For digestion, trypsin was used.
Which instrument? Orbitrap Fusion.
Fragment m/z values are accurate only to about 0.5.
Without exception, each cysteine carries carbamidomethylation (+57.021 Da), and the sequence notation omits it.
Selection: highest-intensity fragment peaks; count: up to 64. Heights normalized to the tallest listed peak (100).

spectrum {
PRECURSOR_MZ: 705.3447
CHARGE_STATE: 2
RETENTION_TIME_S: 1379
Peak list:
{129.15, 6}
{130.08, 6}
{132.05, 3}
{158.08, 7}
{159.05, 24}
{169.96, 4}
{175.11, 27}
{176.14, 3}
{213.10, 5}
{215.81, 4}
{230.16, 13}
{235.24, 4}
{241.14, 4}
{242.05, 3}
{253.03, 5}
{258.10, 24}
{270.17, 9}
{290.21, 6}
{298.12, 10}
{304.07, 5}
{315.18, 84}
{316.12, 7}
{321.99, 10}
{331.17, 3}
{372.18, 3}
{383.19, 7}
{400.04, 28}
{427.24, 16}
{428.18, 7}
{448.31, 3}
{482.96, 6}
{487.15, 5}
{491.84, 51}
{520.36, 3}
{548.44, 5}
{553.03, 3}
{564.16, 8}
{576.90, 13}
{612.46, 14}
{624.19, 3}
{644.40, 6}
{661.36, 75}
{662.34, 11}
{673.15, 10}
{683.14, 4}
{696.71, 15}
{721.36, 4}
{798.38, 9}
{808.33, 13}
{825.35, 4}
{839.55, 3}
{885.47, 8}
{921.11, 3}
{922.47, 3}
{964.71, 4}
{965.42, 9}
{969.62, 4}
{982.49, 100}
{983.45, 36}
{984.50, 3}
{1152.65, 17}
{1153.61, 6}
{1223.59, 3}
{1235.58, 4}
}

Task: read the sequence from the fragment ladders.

The precursor at m/z 705.3447, charge 2+, has a neutral mass of 1408.675 Da.

The y series is read from the C-terminus and starts from water plus a proton (19.018):
y1 175.11: +156.09 = R
y2 290.21: +115.10 = D
y3 427.24: +137.03 = H
y4 564.16: +136.92 = H
y5 661.36: +97.20 = P
y6 798.38: +137.02 = H
y7 885.47: +87.09 = S
y8 982.49: +97.02 = P
y10 1152.65: +170.16 = a gap (could be A + V, or G + L/I, in either order)
y11 1223.59: +70.94 = A
From the final y ion to the whole peptide (MH+): 186.09 = W

b series read N-terminus first; origin at a proton (1.007):
b2 258.10: +257.09 = a gap (could be A + W, or C(+57.02) + P, or E + K/Q, or R + T, in either order)
b3 315.18: +57.08 = G
b? 1235.58: +920.40 = an open gap
Interval from the last b ion to the full peptide (MH+ less H2O): 156.09 = R

From b 315.18, y 982.49 and the neutral mass: 113.02 = L/I

WAGLPSHPHHDR matches; calculated mass 1408.675 Da. Caveat: nothing in these steps tells L from I.

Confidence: firm, 99%
Fragment annotation: 158.08 = y1-17, 175.11 = y1, 230.16 = a2, 241.14 = b2-17, 258.10 = b2, 290.21 = y2, 298.12 = b3-17, 315.18 = b3, 400.04 = y6(2+), 427.24 = y3, 491.84 = y8(2+), 548.44 = y9(2+), 564.16 = y4, 576.90 = y10(2+), 612.46 = y11(2+) or b6, 644.40 = y5-17, 661.36 = y5, 662.34 = y5 isotope, 696.71 = precursor-18(2+), 721.36 = a7, 798.38 = y6, 885.47 = y7, 965.42 = y8-17 or b9-18, 982.49 = y8, 1152.65 = y10, 1153.61 = y10 isotope, 1223.59 = y11, 1235.58 = b11